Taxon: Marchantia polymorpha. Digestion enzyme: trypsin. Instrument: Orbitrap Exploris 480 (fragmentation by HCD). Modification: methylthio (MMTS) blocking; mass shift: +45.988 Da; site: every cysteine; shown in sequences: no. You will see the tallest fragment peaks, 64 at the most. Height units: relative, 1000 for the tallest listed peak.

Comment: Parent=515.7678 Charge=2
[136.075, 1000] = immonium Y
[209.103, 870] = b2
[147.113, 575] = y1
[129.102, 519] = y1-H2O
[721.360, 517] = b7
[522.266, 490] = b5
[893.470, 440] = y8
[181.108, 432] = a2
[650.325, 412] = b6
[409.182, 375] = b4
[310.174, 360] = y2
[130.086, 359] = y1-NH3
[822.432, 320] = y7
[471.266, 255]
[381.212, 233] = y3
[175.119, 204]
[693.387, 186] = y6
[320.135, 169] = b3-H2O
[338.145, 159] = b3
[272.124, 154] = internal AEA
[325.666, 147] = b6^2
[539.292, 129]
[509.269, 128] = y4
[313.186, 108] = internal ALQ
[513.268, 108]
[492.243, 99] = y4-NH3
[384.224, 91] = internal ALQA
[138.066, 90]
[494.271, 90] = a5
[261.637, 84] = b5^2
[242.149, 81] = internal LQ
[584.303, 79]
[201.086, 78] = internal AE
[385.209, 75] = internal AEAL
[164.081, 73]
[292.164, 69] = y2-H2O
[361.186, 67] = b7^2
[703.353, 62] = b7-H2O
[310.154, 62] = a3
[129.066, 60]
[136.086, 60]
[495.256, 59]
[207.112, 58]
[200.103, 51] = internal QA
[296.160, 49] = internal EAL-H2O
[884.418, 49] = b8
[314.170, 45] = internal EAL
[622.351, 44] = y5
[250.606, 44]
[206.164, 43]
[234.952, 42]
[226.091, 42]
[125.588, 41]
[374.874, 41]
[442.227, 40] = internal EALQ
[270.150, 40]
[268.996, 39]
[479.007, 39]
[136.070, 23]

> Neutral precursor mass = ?
Computed: 1029.521 Da. Method: (m/z − 1.00728) × 2.

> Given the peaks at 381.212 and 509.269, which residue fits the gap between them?
The gap is 128.057, which matches glutamine (Q), residue mass 128.059.

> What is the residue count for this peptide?
Residue count: 9.

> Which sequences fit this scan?
HAEALQAYK, probability 99%

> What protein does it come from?
Uncharacterized protein (AXG93_1054s1180, A0A176WP10), residues 315 to 323 (not unique: other genes encoding it, 1).

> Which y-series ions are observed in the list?
y1, y2, y3, y4, y5, y6, y7 and y8.